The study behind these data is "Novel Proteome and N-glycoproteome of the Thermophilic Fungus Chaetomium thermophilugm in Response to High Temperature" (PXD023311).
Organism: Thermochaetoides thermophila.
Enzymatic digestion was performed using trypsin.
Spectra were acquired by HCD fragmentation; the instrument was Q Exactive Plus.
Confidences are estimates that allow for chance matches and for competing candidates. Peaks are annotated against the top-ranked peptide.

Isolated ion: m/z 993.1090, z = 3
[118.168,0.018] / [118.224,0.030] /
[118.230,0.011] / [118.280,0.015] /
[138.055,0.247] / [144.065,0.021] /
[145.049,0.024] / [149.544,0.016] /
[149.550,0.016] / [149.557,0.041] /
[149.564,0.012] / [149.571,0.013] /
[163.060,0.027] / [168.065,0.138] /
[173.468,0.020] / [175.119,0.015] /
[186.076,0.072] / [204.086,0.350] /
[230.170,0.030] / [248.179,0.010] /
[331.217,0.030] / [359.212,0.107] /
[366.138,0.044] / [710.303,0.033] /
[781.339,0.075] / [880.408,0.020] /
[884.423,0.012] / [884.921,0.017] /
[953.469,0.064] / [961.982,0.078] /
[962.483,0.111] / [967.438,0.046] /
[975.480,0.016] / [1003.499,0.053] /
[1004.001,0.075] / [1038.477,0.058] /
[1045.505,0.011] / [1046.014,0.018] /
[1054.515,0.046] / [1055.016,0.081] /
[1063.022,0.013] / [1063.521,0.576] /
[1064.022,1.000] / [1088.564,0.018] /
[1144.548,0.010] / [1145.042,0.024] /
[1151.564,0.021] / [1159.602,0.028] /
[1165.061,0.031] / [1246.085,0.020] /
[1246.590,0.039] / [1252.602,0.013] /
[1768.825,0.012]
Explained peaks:
- 138.055: oxonium HexNAc fragment
- 144.065: oxonium HexNAc fragment
- 168.065: oxonium HexNAc-2H2O
- 175.119: y1
- 186.076: oxonium HexNAc-H2O
- 204.086: oxonium HexNAc
- 230.170: intact tag
- 331.217: a1
- 359.212: b1
- 366.138: oxonium HexHexNAc
- 710.303: y5
- 781.339: y6
- 880.408: y7
- 961.982: Y0^2+
- 962.483: Y0^2+ isotope
- 967.438: y8
- 1038.477: y9
- 1063.521: Y1^2+
- 1064.022: Y1^2+ isotope
- 1151.564: y10
- 1165.061: Y2^2+
- 1246.085: Y3^2+
- 1246.590: Y3^2+ isotope
- 1252.602: y11
Shortlist: {"(+229.16)-EPN(+1054.37)TTLASVANC(+57.02)NFR": "very likely"}
Modified residues: a TMT 6/10/11-plex tag on the N-terminus, an N-glycan of composition HexNAc2Hex4 on N3 and carbamidomethylation on C12
Chemical formula: C118[13C]4H198N25[15N]O57S
Precursor mass error: -5.6 ppm
Explained intensity: 81%
Backbone bonds with an ion: 9 of 14
Neutral mass: 2976.305 Da